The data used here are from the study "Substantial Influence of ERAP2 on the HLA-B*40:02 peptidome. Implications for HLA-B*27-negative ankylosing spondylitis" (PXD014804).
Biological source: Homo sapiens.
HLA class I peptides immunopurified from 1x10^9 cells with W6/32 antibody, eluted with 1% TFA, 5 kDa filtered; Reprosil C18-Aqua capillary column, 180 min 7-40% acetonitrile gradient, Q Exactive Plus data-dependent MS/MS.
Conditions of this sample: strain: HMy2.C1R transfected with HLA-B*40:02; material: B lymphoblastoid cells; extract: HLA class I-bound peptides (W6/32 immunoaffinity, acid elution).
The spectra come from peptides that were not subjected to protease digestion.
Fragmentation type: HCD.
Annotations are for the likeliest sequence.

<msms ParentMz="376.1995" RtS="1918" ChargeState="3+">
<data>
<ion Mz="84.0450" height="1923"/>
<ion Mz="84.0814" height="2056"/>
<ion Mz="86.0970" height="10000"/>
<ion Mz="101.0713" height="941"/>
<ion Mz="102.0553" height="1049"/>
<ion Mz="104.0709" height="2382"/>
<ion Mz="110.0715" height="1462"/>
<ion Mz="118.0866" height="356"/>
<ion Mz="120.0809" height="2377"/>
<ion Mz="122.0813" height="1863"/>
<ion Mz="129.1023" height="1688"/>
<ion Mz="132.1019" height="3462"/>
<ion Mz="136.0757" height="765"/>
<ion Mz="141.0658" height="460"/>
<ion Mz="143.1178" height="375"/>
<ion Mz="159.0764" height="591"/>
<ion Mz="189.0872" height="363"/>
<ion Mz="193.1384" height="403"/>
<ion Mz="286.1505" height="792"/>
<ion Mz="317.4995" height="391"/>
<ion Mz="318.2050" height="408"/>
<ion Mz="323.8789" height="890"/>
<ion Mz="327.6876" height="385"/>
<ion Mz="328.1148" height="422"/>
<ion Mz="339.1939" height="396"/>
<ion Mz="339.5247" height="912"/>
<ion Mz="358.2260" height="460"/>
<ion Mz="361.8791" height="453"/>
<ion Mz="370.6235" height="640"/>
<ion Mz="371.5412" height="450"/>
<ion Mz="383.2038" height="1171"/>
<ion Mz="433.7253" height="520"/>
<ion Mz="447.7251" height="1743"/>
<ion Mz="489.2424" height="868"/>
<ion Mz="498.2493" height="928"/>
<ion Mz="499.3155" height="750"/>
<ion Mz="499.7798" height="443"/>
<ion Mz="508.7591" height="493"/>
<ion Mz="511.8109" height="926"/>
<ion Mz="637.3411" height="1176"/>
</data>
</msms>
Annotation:
- 86.10: L/I immonium
- 132.10: y1
- 84.05: E-H2O immonium
- 447.73: b7²⁺
- 110.07: H immonium
- 637.34: b5
- 383.20: b6²⁺
- 102.06: E immonium
- 101.07: Q immonium
- 498.25: b8²⁺
- 489.24: b8-H2O²⁺
- 286.15: internal ER
Putative peptide: TERIHQETL
Probability: 0.99
Formula: C47H79N15O17 | Mass error: -1.0 ppm | Cleavages seen: 4 of 8 | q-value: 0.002 | Protein's organism: Homo sapiens